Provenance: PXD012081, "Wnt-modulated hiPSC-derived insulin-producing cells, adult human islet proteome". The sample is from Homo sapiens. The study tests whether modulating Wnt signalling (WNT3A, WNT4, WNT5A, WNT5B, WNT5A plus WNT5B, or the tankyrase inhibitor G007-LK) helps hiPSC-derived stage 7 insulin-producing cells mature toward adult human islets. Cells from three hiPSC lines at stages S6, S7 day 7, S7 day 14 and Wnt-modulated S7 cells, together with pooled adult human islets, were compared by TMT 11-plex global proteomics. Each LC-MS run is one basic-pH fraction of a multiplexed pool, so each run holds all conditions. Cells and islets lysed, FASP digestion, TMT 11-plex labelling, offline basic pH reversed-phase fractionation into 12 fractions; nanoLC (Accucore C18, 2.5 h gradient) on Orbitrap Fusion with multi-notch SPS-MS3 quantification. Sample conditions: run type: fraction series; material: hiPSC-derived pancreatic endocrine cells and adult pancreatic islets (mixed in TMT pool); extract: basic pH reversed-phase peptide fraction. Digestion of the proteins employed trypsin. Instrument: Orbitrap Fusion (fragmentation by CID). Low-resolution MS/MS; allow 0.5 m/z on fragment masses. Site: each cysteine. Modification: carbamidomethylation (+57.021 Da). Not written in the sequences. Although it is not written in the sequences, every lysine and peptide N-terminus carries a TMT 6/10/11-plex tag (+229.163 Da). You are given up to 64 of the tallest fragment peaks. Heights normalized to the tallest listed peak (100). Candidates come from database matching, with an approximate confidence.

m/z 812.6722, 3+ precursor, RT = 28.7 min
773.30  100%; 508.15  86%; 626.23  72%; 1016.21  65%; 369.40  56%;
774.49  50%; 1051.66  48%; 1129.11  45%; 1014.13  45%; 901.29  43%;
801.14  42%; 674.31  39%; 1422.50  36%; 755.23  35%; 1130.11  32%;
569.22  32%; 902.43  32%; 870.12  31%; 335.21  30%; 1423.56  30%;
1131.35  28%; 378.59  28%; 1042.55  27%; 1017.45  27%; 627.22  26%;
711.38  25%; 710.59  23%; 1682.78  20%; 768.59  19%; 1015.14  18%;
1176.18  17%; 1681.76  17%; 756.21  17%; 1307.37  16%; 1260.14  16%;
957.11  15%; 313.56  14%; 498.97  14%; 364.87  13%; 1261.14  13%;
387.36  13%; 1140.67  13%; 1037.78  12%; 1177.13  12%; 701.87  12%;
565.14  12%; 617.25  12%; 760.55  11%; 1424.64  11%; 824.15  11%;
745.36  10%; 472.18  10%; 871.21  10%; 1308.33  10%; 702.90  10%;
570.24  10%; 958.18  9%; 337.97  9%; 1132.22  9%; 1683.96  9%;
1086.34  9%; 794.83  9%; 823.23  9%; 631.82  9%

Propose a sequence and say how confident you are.
* LCNGVQDCMDGSDEGPHCR (99%)

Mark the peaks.
313.56 y5^2+, 335.21 y2, 472.18 y3, 508.15 y9^2+, 565.14 y10^2+, 569.22 y4, 570.24 y4 isotope, 617.25 b3, 626.23 y5, 627.22 y5 isotope, 674.31 b4, 701.87 y12-H2O^2+, 710.59 y12^2+, 745.36 a5, 755.23 y6, 756.21 y6 isotope, 768.59 y13^2+, 773.30 b5, 774.49 b5 isotope, 823.23 y14-H2O^2+, 870.12 y7, 871.21 y7 isotope, 901.29 b6, 902.43 b6 isotope, 957.11 y8, 958.18 y8 isotope, 1014.13 y9, 1015.14 y9 isotope, 1016.21 b7, 1042.55 b17-H2O^2+, 1051.66 b17^2+, 1129.11 y10, 1130.11 y10 isotope, 1307.37 b9, 1308.33 b9 isotope, 1422.50 b10, 1423.56 b10 isotope, 1681.76 b13, 1682.78 b13 isotope

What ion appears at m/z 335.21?
m/z 335.21 = y2; the last 2 residues (CR), charge 1+.

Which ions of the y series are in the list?
y2, y3, y4, y5, y6, y7, y8, y9, y10, y12 and y13.

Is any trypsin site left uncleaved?
There are none.

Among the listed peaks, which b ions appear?
b3, b4, b5, b6, b7, b9, b10, b13 and b17.